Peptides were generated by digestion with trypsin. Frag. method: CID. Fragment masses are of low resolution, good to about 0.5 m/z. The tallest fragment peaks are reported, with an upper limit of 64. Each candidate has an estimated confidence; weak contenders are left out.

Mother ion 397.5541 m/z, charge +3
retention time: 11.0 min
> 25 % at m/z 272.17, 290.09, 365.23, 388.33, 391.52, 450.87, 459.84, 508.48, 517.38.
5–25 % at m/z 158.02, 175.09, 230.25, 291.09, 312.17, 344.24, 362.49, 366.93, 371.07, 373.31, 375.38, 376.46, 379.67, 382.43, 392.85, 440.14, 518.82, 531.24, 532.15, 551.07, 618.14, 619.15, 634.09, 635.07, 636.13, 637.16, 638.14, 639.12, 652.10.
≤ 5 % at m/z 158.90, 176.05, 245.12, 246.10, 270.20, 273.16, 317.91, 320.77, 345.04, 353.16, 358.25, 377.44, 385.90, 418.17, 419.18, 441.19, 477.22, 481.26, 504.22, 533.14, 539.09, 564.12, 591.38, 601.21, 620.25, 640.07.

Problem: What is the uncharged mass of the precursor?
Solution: The m/z less the proton mass (1.00728), all multiplied by 3, is 1189.640 Da.

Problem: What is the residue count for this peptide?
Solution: Peptide length = 8 residues.

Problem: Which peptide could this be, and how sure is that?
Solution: [+229.1629]-SAYTVQHR (99%)

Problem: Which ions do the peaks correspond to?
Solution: 175.09 (y1) | 312.17 (y2) | 440.14 (y3) | 388.33 (b2) | 508.48 (b7++) | 391.52 (p-H2O+++) | 441.19 (y3 isotope)

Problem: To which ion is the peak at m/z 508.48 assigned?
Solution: Ion: b7++. m/z: 508.48. Corresponds to the first 7 residues (SAYTVQH), charge 2+.

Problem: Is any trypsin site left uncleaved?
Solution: There are none.